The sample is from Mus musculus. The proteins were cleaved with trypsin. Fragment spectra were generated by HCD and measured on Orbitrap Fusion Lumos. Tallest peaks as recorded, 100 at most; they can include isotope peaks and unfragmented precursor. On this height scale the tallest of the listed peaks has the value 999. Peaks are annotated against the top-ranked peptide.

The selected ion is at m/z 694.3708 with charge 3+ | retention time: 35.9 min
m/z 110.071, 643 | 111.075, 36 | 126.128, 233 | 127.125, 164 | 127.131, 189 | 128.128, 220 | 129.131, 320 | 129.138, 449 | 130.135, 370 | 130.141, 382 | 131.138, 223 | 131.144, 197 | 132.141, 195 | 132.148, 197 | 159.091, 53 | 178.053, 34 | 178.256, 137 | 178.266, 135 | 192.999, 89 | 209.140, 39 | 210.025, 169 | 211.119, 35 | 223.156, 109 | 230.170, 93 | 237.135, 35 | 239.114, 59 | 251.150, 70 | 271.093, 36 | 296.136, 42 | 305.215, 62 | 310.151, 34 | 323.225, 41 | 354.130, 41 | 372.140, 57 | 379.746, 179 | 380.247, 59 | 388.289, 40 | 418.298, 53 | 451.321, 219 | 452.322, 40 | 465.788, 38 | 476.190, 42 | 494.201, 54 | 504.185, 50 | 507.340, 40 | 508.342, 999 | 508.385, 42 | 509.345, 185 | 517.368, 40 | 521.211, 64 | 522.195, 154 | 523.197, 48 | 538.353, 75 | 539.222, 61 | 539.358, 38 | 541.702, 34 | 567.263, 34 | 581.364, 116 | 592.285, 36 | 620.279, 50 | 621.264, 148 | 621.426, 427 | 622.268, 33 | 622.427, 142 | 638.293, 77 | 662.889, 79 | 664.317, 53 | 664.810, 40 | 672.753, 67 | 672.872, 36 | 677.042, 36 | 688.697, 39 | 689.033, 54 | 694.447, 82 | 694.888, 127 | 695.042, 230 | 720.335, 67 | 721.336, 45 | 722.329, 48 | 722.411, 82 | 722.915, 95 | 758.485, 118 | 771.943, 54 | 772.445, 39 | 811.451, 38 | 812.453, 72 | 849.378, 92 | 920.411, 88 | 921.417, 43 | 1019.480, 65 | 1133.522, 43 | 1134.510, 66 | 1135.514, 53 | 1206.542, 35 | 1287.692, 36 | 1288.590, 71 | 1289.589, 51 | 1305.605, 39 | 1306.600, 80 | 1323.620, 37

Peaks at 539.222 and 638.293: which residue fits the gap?
The gap comes to 99.071. The residue that fits is valine (V), residue mass 99.068.

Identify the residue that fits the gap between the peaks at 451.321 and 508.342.
The gap comes to 57.021. The residue that fits is glycine (G), residue mass 57.021.

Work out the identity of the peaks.
451.321 y1 +K(tmtpro) | 508.342 y2 +G | 621.426 y3 +I | 758.485 y4 +H | 379.746 y4^2+ | 465.788 y6^2+ +AT | 672.872 y10^2+ | 722.411 y11^2+ +V | 771.943 y12^2+ +V | 539.222 b5 | 638.293 b6 +V | 1323.620 b13 | 521.211 b5-18 | 522.195 b5-17 | 620.279 b6-18 | 621.264 b6-17 | 720.335 b7-17 | 849.378 b8-17 | 920.411 b9-17 | 1019.480 b10-17 | 1133.522 b11-18 | 1134.510 b11-17 | 567.263 b11-18^2+ | 1305.605 b13-18 | 1306.600 b13-17 | 722.329 b14-17^2+ | 209.140 HV-28 internal | 211.119 TH-28 internal | 223.156 HI-28 internal | 237.135 HV internal | 239.114 TH internal | 251.150 HI internal | 296.136 GTH internal | 310.151 ATH internal | 110.071 imm. H | 305.215 intact tag | 126.128 reporter | 127.125 reporter | 127.131 reporter | 128.128 reporter | 129.131 reporter | 129.138 reporter | 130.135 reporter | 130.141 reporter | 131.138 reporter | 131.144 reporter | 132.141 reporter | 132.148 reporter | 111.075 imm. H M+1 | 380.247 y4^2+ M+1 | 452.322 y1 M+1 | 509.345 y2 M+1 | 523.197 b5-17 M+1 | 622.268 b6-17 M+1 | 622.427 y3 M+1 | 721.336 b7-17 M+1 | 722.915 y11^2+ M+1 | 772.445 y12^2+ M+1 | 921.417 b9-17 M+1 | 1135.514 b11-17 M+1

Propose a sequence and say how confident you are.
QDGTHVVEAVDATHIGK(tmtpro)
How sure: very strong

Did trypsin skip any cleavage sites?
Missed cleavages: none.

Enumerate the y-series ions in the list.
y1, y2, y3, y4, y6, y10, y11 and y12.

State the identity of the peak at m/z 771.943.
Peak at m/z 771.943, assigned y12^2+: the last 12 residues (VVEAVDATHIGK), charge 2+.